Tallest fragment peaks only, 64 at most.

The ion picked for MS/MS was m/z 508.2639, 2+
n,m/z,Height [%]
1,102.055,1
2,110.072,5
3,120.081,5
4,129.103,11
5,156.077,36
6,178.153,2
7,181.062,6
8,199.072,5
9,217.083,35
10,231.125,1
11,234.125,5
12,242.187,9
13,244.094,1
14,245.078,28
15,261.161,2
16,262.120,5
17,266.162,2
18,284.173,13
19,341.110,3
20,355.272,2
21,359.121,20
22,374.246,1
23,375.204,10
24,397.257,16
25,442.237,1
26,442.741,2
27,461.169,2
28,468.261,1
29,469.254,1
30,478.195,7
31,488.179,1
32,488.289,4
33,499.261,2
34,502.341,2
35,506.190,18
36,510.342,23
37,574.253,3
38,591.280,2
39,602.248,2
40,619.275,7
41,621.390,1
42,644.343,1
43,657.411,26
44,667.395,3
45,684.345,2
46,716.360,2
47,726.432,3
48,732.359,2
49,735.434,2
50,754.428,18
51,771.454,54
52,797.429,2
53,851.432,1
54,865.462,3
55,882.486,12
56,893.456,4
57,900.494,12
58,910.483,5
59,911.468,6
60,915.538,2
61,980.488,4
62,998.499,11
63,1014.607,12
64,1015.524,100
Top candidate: DENFILKH (prob. 0.99)
Mods: none | Elemental formula: C46H70N12O14 | Monoisotopic mass: 1014.5134 Da | Error: -0.2 ppm | Matched intensity: 83% | Cleavages seen: 7 of 7 | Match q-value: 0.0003 | Residues whose order the peaks leave open: none
Interpreted peaks:
102.055	immonium E
110.072	immonium H
120.081	immonium F
156.077	y1
217.083	a2
234.125	NF-CO internal
242.187	LK internal
244.094	EN internal
245.078	b2
261.161	FI internal
262.120	NF internal
266.162	y2-H2O
284.173	y2
341.110	b3-H2O
355.272	ILK internal
359.121	b3
374.246	FIL internal
375.204	NFI internal
397.257	y3
442.237	y7-NH3^2
478.195	a4
488.179	b4-H2O
488.289	NFIL internal
499.261	precursor-H2O^2
502.341	FILK internal
506.190	b4
510.342	y4
591.280	a5
602.248	b5-NH3
619.275	b5
657.411	y5
732.359	b6
754.428	y6-NH3
771.454	y6
882.486	y7-H2O
900.494	y7
1015.524	precursor

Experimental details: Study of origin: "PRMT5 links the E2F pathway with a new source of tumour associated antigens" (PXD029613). Organism: Homo sapiens. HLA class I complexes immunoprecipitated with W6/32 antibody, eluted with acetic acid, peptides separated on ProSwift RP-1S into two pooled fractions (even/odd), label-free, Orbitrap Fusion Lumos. Experimental condition: strain: HCT116; material: colon cancer cells. No protease digestion was performed before the peptides were measured. Measured on Orbitrap Fusion Lumos.